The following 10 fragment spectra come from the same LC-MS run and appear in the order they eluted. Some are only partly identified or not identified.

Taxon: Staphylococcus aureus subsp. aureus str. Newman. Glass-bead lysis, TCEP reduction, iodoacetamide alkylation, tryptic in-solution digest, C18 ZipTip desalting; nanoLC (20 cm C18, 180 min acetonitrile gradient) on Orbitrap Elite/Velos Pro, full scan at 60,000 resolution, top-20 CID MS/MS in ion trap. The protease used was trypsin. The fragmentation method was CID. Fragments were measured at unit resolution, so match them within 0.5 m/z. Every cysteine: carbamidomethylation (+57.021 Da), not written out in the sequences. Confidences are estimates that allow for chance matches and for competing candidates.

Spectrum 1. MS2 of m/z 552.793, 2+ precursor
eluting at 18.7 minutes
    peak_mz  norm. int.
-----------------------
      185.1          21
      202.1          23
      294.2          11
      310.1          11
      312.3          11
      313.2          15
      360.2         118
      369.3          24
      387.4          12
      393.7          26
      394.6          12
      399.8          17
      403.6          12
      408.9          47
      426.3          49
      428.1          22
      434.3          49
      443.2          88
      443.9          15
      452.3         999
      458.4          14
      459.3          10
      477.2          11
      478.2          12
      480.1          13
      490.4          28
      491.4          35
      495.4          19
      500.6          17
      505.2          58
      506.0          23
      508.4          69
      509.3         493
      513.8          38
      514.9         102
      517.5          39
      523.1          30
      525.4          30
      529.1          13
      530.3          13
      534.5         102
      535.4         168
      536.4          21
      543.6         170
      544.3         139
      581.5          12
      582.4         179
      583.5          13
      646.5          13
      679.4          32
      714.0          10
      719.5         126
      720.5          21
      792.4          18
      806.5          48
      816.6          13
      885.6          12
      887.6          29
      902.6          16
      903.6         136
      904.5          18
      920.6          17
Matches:
1. SNPSHGVIQR[Label:13C(6)15N(4)] (0.99)
Protein match: Phage cI-like repressor (NWMN_1921, A0A0H3KDZ7)
Protein positions: 46-55
Organism: Staphylococcus aureus
Neutral mass: 1103.571 Da
Order taken from the database: I8-R10
Matched peaks: y3 +IQR[Label:13C(6)15N(4)] at 426.3, y4 +V at 525.4, y5 +G at 582.4, y6 +H at 719.5, y6^2 at 360.2, y7 +S at 806.5, y8 +P at 903.6, y8^2 at 452.3, y9^2 +N at 509.3, b2 +SN at 202.1, b5 +PSH at 523.1, b7 +GV at 679.4, y4-17 at 508.4, y8-18^2 at 443.2, b2-17 at 185.1, b5-18 at 505.2, p-18^2 at 543.6, y5 iso1 at 583.5, y6 iso1 at 720.5, y8 iso1 at 904.5

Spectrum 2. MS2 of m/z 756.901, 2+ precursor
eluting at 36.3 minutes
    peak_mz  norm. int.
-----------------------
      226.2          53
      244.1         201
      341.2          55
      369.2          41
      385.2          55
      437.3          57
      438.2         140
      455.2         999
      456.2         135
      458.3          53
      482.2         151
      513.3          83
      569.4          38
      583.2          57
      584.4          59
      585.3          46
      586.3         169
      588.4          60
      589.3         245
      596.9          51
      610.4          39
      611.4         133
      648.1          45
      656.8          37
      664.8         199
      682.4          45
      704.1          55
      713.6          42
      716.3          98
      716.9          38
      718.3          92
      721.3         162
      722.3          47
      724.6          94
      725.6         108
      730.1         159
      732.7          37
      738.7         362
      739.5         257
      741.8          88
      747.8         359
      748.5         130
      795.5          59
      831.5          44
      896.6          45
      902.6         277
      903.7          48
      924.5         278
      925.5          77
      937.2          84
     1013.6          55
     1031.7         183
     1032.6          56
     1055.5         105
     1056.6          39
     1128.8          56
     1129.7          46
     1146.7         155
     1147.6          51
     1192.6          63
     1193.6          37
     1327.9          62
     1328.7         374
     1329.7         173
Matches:
1. SLR[Label:13C(6)15N(4)]DEALEMHK[Label:13C(6)15N(2)]R[Label:13C(6)15N(4)] (0.99)
Protein match: NADP-dependent malic enzyme, malate dehydrogenase (maeB, A0A0H3K8Z1)
Protein positions: 2-13
Organism: Staphylococcus aureus
Neutral mass: 1511.787 Da
Order taken from the database: L2-R3
Matched peaks: y3 +HK[Label:13C(6)15N(2)]R[Label:13C(6)15N(4)] at 458.3, y4 +M at 589.3, y5 +E at 718.3, y6 +L at 831.5, y7 +A at 902.6, y8 +E at 1031.7, y9 +D at 1146.7, y11^2 +LR[Label:13C(6)15N(4)] at 713.6, b4 at 482.2, b5 +E at 611.4, b6 +A at 682.4, b7 +L at 795.5, b8 +E at 924.5, b9 +M at 1055.5, b10 +H at 1192.6, b11 +K[Label:13C(6)15N(2)] at 1328.7, b11^2 at 664.8, y8-18 at 1013.6, y9-18 at 1128.8, a8 at 896.6, p-18^2 at 747.8, y7 iso1 at 903.7, b8 iso1 at 925.5, y8 iso1 at 1032.6, b9 iso1 at 1056.6, y9-18 iso1 at 1129.7, y9 iso1 at 1147.6, b10 iso1 at 1193.6, b11 iso1 at 1329.7

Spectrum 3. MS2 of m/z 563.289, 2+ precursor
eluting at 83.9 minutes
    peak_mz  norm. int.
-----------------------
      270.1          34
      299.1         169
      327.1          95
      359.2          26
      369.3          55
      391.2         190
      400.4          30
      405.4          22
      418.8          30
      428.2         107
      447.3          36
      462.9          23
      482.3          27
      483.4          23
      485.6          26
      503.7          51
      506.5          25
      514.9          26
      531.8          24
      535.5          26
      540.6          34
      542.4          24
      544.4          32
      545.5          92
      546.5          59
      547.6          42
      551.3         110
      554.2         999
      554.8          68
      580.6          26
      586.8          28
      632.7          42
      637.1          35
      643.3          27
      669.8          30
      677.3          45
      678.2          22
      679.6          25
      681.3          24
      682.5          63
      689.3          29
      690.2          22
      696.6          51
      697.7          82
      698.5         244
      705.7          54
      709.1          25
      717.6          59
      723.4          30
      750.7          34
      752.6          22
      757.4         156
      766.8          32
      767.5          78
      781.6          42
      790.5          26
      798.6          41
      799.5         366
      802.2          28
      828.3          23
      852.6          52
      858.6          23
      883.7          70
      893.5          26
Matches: no confident match
Neutral mass: 1124.563 Da

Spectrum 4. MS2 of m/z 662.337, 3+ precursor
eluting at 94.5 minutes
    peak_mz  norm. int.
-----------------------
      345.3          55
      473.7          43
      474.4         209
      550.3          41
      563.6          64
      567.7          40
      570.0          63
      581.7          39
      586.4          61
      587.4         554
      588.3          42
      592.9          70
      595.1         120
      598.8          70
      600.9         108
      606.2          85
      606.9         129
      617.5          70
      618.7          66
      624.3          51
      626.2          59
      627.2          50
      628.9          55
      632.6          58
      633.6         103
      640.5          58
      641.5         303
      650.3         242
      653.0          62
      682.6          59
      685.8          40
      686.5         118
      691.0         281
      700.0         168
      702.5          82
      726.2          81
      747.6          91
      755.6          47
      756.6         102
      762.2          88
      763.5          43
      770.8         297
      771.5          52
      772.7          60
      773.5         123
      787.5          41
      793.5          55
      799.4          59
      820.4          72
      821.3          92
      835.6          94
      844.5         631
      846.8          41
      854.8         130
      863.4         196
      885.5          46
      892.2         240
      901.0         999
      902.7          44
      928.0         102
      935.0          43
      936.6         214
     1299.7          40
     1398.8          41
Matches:
1. IALFCDINK[Label:13C(6)15N(2)]ESVIECR[Label:13C(6)15N(4)] (0.99)
Protein match: CTP synthase (pyrG, A6QIX1)
Protein positions: 225-240
Organism: Staphylococcus aureus
Neutral mass: 1983.989 Da
Order taken from the database: A2-L3, C5-D6, I7-K9, C15-R16
Matched peaks: y2 +CR[Label:13C(6)15N(4)] at 345.3, y4 +IE at 587.4, y5 +V at 686.5, y6 +S at 773.5, y7 +E at 902.7, y10^2 +INK[Label:13C(6)15N(2)] at 633.6, y12^2 +CD at 770.8, y13^2 +F at 844.5, y15^2 +AL at 936.6, b10^2 at 606.9, b11 +S at 1299.7, b11^2 at 650.3, b12 +V at 1398.8, b12^2 at 700.0, b13^2 +I at 756.6, b14^2 +E at 821.3, y6-18 at 755.6, y7-17 at 885.5, y12-18^2 at 762.2, y13-18^2 at 835.6, b6-18 at 702.5, b11-18^2 at 641.5, b13-18^2 at 747.6, y3 or b8^2 at 474.4, y11^2 or b12-18^2 at 691.0, b15-18^2 or y14-18^2 at 892.2, y14^2 or b15^2 at 901.0, y4 iso1 at 588.3

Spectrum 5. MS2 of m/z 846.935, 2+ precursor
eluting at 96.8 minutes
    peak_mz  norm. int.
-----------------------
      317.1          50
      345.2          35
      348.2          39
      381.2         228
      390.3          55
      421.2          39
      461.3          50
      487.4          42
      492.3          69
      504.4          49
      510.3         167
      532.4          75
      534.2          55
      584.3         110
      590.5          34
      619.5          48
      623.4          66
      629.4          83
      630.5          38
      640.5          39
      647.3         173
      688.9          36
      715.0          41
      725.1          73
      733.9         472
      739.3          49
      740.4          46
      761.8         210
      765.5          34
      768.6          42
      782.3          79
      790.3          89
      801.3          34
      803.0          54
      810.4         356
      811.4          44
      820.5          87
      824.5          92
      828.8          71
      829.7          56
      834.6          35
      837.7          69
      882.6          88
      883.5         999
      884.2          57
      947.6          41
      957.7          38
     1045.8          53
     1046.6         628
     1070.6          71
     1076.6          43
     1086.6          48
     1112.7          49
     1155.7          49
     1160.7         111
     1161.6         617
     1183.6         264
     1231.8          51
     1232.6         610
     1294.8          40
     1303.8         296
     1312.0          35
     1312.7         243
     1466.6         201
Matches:
1. ILYAADYPYIEPEK[Label:13C(6)15N(2)] (0.99)
Protein match: Amidohydrolase family protein (NWMN_2479, A0A0H3KJ04)
Protein positions: 290-303
Organism: Staphylococcus aureus
Neutral mass: 1691.855 Da
Order taken from the database: P8-Y9, P12-K14
Matched peaks: y3 +PEK[Label:13C(6)15N(2)] at 381.2, y4 +E at 510.3, y5 +I at 623.4, y7 +PY at 883.5, y8 +Y at 1046.6, y9 +D at 1161.6, y10 +A at 1232.6, y11 +A at 1303.8, y12 +Y at 1466.6, y12^2 at 733.9, y13^2 +L at 790.3, b3 +ILY at 390.3, b4 +A at 461.3, b5 +A at 532.4, b6 +D at 647.3, b7 +Y at 810.4, b9 +PY at 1070.6, b10 +I at 1183.6, b11 +E at 1312.7, y4-18 at 492.3, y6-18 at 768.6, b6-18 at 629.4, b11-18 at 1294.8, a5 at 504.4, a6 at 619.5, b6-18 iso1 at 630.5, b7 iso1 at 811.4

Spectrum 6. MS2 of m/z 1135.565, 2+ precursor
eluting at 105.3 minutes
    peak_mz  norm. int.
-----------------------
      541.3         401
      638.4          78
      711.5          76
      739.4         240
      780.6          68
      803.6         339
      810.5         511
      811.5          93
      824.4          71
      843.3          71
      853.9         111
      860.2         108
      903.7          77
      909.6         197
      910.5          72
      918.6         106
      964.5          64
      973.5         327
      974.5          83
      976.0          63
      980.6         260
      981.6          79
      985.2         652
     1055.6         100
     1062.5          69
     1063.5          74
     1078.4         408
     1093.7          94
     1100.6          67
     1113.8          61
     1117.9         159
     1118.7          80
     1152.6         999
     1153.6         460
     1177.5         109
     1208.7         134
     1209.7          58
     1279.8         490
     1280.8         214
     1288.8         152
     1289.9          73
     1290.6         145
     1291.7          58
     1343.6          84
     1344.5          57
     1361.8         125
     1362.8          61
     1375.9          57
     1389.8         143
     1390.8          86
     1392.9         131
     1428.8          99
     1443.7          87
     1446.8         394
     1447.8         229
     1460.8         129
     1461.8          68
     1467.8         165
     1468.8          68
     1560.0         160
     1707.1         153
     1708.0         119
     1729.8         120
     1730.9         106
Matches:
1. DADYVFLGTK[Label:13C(6)15N(2)]PHDFDALATR[Label:13C(6)15N(4)] (0.99)
Protein match: Pyrroline-5-carboxylate reductase (proC, Q99TZ0)
Protein positions: 62-81
Organism: Staphylococcus aureus
Neutral mass: 2269.115 Da
Order taken from the database: A2-D3, F14-D15, A16-R20
Matched peaks: y5 at 541.3, y7 +FD at 803.6, y8 +D at 918.6, y9 +H at 1055.6, y10 +P at 1152.6, y11 +K[Label:13C(6)15N(2)] at 1288.8, y12 +T at 1389.8, y13 +G at 1446.8, y14 +L at 1560.0, y14^2 at 780.6, y15 +F at 1707.1, y16^2 +V at 903.7, y17^2 +Y at 985.2, y19^2 +AD at 1078.4, b6 at 711.5, b7 +L at 824.4, b10 +GTK[Label:13C(6)15N(2)] at 1118.7, b13 +PHD at 1467.8, b15 +FD at 1729.8, y6-18 at 638.4, y13-18 at 1428.8, b9-18 at 964.5, b10-18 at 1100.6, y10 iso1 at 1153.6, y11 iso1 at 1289.9, y12 iso1 at 1390.8, y13 iso1 at 1447.8, b13 iso1 at 1468.8, y15 iso1 at 1708.0, b15 iso1 at 1730.9

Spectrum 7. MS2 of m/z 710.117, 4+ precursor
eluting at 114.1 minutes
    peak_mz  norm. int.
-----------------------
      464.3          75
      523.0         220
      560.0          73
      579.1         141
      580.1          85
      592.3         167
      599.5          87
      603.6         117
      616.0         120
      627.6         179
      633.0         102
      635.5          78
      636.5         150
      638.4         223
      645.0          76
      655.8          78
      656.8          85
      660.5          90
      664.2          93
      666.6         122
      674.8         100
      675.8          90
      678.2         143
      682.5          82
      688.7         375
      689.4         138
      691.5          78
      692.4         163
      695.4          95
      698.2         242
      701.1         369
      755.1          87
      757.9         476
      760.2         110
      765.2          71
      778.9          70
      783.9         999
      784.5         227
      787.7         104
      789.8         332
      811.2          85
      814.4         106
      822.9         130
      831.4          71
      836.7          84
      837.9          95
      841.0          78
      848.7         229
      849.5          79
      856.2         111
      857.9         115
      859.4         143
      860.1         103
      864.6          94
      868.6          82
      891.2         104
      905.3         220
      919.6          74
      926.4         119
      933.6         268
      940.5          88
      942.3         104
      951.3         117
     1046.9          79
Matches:
1. EYPNIEIVAIEPEASPVLSGGEPGPHK[Label:13C(6)15N(2)] (0.70)
Neutral mass: 2836.439 Da
Matched peaks: y13^2 at 635.5, y16^2 +PEA at 783.9, y17^2 +E at 848.7, y18^2 +I at 905.3, y23^3 at 778.9, b7 at 859.4, b17^2 at 926.4, a7 at 831.4, y19^2 or b8-18 at 940.5

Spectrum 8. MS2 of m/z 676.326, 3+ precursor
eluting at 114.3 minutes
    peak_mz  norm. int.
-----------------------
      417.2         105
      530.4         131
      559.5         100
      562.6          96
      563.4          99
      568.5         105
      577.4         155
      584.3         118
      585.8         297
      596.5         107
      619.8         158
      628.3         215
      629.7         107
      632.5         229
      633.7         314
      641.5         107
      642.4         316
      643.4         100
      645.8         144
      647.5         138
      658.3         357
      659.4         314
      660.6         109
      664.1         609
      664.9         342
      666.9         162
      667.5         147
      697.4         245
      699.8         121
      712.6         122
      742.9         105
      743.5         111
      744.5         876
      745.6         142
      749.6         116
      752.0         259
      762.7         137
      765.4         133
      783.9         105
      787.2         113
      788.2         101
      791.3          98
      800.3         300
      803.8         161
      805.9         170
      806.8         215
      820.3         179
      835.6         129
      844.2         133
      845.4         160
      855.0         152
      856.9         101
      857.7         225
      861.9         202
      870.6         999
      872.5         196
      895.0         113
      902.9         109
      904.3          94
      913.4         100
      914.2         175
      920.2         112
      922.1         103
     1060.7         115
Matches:
1. VAAWYDNEMSYTAQLVR[Label:13C(6)15N(4)] (0.40)
Neutral mass: 2025.956 Da
Matched peaks: y5 at 596.5, y6 +T at 697.4, y13^2 at 800.3, b7 at 820.3, b10^2 +EMS at 584.3, b13^2 +YTA at 752.0, b15^2 +QL at 872.5, b16^2 +V at 922.1

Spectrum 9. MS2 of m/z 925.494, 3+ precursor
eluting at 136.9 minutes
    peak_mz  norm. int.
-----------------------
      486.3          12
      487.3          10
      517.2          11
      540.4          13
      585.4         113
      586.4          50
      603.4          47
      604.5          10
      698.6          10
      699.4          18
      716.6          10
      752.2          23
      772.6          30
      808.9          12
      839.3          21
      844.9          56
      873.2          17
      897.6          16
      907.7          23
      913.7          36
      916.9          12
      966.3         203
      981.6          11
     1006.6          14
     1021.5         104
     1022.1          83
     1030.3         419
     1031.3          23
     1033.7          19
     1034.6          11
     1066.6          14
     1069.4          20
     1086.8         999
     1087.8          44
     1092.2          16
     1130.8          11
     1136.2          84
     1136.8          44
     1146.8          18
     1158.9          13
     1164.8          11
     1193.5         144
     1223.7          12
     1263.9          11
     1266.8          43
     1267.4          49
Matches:
1. ELFNVIQADEIGADIITCPADVVK[Label:13C(6)15N(2)]K[Label:13C(6)15N(2)] (0.99)
Protein match: Transaldolase (NWMN_1672, A0A0H3K955)
Protein positions: 181-205
Organism: Staphylococcus aureus
Neutral mass: 2773.460 Da
Order taken from the database: E1-L2, F3-N4, A8-C18, P19-K25
Matched peaks: y7 at 772.6, y18^2 at 966.3, y19^2 +Q at 1030.3, y20^2 +I at 1086.8, y21^2 +V at 1136.2, y23^2 +FN at 1266.8, y23^3 at 844.9, b5 at 603.4, b5-18 at 585.4, y19-18^2 or y19-17^2 at 1021.5, y22^2 or b22^2 at 1193.5

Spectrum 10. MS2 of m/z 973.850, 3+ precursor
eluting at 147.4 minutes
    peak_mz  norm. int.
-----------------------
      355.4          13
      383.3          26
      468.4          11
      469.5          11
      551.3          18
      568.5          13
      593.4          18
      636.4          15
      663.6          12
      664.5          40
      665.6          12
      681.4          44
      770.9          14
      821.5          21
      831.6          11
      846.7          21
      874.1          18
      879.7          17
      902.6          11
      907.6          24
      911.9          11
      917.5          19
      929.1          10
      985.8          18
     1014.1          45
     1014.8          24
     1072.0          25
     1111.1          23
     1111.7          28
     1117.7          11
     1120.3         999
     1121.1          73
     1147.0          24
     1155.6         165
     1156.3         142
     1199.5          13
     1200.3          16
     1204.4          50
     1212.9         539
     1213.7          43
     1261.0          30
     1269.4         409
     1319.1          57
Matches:
1. GILVINAPDGNTISATEHTLAMLLSMAR[Label:13C(6)15N(4)] (0.90)
Protein match: D-3-phosphoglycerate dehydrogenase (serA, A0A0H3KDB7)
Protein positions: 90-117
Organism: Staphylococcus aureus
Neutral mass: 2918.528 Da
Order taken from the database: G1-L3, G10-I13, S14-R28
Matched peaks: y15^2 at 821.5, y19^2 at 1014.1, y20^2 +D at 1072.0, y21^2 +P at 1120.3, y22^2 +A at 1155.6, y23^2 +N at 1212.9, y24^2 +I at 1269.4, y24^3 at 846.7, y25^2 +V at 1319.1, b4 at 383.3, b7 +INA at 681.4, b7-17 at 664.5, b7-17 iso1 at 665.6